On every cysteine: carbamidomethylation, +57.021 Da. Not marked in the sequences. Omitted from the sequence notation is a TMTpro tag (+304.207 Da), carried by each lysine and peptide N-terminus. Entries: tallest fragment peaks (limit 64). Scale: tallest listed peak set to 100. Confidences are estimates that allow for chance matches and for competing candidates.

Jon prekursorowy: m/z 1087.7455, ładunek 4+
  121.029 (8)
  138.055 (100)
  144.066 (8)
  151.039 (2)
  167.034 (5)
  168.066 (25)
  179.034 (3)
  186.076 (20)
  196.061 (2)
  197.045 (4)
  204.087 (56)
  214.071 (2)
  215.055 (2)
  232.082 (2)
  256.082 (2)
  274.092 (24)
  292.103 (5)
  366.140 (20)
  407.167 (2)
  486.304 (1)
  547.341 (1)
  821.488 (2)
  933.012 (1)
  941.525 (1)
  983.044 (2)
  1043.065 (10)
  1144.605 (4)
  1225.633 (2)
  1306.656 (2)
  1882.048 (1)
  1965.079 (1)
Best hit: no confident match

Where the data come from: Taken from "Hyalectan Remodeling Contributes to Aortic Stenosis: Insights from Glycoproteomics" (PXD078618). Source organism: Homo sapiens. Sample conditions: material: aortic valve leaflet; extract: guanidine HCl extract, glycopeptide enriched (HILIC-Z); multiplexed groups: control valve, noncalcified and calcified regions of diseased valve, pooled reference. The digesting enzyme was trypsin. Mass spectrometer: Orbitrap Ascend. Fragmentation method: HCD.